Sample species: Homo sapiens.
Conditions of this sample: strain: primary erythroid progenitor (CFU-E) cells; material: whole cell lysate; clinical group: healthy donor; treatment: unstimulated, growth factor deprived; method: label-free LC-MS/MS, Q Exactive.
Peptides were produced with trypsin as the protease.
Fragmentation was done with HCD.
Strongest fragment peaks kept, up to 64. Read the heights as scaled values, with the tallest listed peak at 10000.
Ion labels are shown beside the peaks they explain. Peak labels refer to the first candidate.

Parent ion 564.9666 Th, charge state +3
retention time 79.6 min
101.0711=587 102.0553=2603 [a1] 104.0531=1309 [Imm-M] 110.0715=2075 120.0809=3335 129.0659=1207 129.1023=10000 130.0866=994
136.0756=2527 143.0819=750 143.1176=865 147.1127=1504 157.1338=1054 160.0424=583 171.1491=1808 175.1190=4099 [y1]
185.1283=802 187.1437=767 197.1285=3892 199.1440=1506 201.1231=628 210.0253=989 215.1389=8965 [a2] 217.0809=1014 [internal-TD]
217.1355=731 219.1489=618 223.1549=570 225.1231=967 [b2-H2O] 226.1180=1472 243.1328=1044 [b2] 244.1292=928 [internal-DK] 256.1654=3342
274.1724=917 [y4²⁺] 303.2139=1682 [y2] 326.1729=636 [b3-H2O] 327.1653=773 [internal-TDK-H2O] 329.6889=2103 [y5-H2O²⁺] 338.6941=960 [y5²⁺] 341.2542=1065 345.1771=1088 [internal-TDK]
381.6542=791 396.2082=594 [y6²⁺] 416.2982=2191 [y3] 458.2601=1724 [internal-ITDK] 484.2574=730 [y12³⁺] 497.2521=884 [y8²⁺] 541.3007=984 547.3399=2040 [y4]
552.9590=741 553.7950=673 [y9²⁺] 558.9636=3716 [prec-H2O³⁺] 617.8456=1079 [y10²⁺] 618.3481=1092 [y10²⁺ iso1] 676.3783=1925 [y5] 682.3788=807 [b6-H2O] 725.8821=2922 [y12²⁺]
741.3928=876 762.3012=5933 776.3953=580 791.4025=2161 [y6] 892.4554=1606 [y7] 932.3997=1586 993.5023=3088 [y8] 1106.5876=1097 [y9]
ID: EITDKITTDEMIKR (very strong, 99%)
Monoisotopic mass: 1691.8764 Da; Precursor error: +0.9 ppm; Explained intensity: 51%; Protein: Sister chromatid cohesion protein PDS5 homolog A (PDS5A, Q29RF7); Location: 31-44; Taxon: Homo sapiens; Observed mass: 1691.878 Da; Stretches of unproven order: E1-I2, T3-D4